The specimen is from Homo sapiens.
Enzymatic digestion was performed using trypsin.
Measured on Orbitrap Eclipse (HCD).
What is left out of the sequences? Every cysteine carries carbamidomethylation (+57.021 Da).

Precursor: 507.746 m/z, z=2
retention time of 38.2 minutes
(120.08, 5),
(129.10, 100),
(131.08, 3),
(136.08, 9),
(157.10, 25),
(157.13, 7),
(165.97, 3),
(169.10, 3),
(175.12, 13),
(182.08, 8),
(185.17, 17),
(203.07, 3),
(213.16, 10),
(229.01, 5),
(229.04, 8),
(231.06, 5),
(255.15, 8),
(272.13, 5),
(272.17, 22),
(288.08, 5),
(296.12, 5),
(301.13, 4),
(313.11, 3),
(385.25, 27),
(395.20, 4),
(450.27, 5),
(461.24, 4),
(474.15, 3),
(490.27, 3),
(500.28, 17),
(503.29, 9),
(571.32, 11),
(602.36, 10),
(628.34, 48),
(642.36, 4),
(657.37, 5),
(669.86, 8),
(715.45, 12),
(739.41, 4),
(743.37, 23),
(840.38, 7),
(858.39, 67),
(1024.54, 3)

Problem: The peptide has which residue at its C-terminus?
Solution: That is arginine (R).

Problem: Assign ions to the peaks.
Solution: 175.12 = y1+ +R, 272.17 = y2+ +P, 385.25 = y3+ +I, 500.28 = y4+ +D, 571.32 = y5+ +A, 628.34 = y6+ +G, 743.37 = y7+ +D, 858.39 = y8+ +D, 157.10 = b2+ +GV, 272.13 = b3+ +D, 255.15 = y2-NH3+, 129.10 = a2+, 203.07 = internal-DD-CO, 231.06 = internal-DD, 288.08 = internal-DDG

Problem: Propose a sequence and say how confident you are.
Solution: GVDDGADIPR (confidence 0.99)

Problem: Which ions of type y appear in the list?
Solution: y1, y2, y3, y4, y5, y6, y7 and y8.